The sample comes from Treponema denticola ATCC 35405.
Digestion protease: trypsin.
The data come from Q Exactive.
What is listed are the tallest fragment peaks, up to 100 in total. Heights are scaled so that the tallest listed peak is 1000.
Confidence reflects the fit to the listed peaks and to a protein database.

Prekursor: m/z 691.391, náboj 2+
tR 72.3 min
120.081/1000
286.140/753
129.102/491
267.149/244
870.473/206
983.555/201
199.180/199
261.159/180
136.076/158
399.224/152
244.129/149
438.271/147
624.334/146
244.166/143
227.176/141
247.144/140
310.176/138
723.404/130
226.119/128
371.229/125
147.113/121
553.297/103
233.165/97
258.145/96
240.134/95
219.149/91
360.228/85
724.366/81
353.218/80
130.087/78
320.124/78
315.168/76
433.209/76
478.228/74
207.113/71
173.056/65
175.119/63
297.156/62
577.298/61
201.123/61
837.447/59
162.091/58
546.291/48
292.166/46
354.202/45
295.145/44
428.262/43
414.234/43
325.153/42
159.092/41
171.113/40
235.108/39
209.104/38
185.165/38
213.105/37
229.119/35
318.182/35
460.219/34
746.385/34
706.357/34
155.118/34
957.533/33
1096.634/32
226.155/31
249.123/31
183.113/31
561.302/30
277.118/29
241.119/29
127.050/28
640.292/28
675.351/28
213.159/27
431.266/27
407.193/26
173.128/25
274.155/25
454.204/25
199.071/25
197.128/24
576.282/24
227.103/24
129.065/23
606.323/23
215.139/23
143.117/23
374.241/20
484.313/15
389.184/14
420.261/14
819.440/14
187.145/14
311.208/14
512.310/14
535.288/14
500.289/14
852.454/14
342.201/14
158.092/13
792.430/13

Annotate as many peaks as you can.
  120.08 Imm-F
  129.10 y1-H2O
  130.09 y1-NH3
  136.08 Imm-Y
  143.12 internal-VA-CO
  147.11 y1
  171.11 internal-VA
  173.06 b2
  199.18 internal-LI-CO
  201.12 internal-DL-CO
  219.15 internal-FV-CO
  227.18 internal-LI
  229.12 internal-DL
  233.17 internal-LF-CO
  244.13 internal-DK
  247.14 internal-FV
  258.15 a3
  261.16 internal-LF
  286.14 b3
  292.17 y2-H2O
  310.18 y2
  315.17 internal-ADK
  318.18 internal-FVA
  342.20 internal-DLI
  360.23 internal-LFV
  371.23 a4
  374.24 internal-ILF
  399.22 b4
  407.19 internal-DKY
  414.23 internal-VADK
  420.26 y3-H2O
  431.27 internal-LFVA
  433.21 internal-FVAD
  438.27 y3
  478.23 internal-ADKY
  484.31 a5
  512.31 b5
  535.29 y4-H2O
  553.30 y4
  606.32 y5-H2O
  624.33 y5
  723.40 y6
  852.45 y7-H2O
  870.47 y7
  983.56 y8
  1096.63 y9

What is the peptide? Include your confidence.
GDLILFVADKYK (99%)

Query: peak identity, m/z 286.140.
The signal at m/z 286.140 corresponds to b3, namely the first 3 residues (GDL), charge 1+.

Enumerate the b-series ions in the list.
b2, b3, b4 and b5.

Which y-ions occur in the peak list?
y1, y2, y3, y4, y5, y6, y7, y8 and y9.

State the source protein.
Aspartate--tRNA(Asp/Asn) ligase (aspS, Q73MC2), residues 393 to 404.